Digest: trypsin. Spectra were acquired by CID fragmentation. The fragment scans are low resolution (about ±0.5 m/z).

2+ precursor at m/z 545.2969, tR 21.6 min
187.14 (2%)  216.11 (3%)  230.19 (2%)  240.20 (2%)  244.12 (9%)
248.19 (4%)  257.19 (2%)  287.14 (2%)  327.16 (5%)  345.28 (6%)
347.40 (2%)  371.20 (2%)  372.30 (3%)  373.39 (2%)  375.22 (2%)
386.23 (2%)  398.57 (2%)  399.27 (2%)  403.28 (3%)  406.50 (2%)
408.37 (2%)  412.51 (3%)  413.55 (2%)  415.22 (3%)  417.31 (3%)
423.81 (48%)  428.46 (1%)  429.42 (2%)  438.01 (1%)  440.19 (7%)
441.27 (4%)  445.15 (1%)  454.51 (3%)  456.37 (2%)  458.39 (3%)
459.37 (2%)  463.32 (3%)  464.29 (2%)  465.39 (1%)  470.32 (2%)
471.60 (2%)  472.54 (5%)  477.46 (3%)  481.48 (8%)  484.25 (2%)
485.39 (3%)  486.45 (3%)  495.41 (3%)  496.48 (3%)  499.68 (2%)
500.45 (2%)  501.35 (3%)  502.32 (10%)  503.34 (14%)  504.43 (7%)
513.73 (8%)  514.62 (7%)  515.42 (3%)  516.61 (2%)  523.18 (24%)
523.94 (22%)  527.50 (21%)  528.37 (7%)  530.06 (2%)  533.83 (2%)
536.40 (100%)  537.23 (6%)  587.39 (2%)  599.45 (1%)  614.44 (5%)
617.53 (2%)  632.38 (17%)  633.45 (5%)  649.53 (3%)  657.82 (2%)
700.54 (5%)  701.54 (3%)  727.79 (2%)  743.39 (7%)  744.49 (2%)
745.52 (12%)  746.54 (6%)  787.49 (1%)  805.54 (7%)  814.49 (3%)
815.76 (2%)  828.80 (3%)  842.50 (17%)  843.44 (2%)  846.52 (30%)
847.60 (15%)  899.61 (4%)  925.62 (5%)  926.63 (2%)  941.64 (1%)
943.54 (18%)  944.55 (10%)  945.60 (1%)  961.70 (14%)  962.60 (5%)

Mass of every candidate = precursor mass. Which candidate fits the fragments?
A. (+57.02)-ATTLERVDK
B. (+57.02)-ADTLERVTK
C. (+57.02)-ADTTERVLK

B, (+57.02)-ADTLERVTK.

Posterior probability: 90%
Ions assigned: 216.11 [a2], 244.12 [b2], 248.19 [y2], 327.16 [b3-H2O], 345.28 [b3], 347.40 [y3], 423.81 [y7^2+], 440.19 [b4-H2O], 458.39 [b4], 485.39 [y4-H2O], 503.34 [y4], 536.40 [p-H2O^2+], 614.44 [y5-H2O], 632.38 [y5], 633.45 [y5 13C], 743.39 [b6], 744.49 [b6 13C], 745.52 [y6], 746.54 [y6 13C], 814.49 [a7], 842.50 [b7], 843.44 [b7 13C], 846.52 [y7], 847.60 [y7 13C], 943.54 [b8], 961.70 [y8], 962.60 [y8 13C]